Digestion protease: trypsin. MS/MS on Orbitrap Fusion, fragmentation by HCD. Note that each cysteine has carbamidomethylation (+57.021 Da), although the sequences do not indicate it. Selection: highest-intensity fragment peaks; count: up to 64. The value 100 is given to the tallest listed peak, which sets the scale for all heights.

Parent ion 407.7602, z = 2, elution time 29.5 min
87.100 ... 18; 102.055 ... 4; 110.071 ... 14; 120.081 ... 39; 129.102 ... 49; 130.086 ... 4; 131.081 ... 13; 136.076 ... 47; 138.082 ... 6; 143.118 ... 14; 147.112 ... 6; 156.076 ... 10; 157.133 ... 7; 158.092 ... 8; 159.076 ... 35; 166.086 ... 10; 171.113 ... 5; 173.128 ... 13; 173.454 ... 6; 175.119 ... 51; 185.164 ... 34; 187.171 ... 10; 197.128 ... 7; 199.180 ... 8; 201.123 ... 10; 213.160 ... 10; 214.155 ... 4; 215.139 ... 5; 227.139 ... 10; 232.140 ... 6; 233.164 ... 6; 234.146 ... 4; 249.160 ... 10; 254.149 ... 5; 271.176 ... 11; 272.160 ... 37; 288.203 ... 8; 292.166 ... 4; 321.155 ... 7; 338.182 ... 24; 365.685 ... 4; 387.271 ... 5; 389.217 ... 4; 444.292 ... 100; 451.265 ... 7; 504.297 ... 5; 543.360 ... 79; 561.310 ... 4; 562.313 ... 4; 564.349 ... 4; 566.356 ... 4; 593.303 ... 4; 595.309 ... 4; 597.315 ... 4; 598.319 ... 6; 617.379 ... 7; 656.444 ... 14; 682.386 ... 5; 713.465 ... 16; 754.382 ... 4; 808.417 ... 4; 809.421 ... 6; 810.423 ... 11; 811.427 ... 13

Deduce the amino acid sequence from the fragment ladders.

Precursor (2+) at m/z 407.7602: neutral mass 813.506 Da.

y series | from C-terminus | start H2O + H+ (19.018):
y1 175.119: +156.101 = R
y2 288.203: +113.084 = L/I
y3 387.271: +99.068 = V
y4 444.292: +57.021 = G
y5 543.360: +99.068 = V
y6 656.444: +113.084 = L/I
y7 713.465: +57.021 = G
Whole peptide (MH+) minus the last y ion: 101.05 = T

Start at 1.007 (a proton) and follow the b series from the N-terminus:
b2 159.076: +158.069 = a gap that may be A + S, or G + T (this step gives no order)
b3 272.160: +113.084 = L/I

Spectrum assigned to TGLVGVIR (calc. 813.507 Da). The ladders do not distinguish L from I.

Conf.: 99%
Labelled peaks: y1 +R 175.119; y2 +I 288.203; y3 +V 387.271; y4 +G 444.292; y5 +V 543.360; y6 +L 656.444; y7 +G 713.465; b2 +TG 159.076; b3 +L 272.160; y1-NH3 158.092; y2-NH3 271.176; b3-H2O 254.149; a2 131.081; GL-CO internal 143.118; GL internal 171.113; LV-CO internal 185.164; LV internal 213.160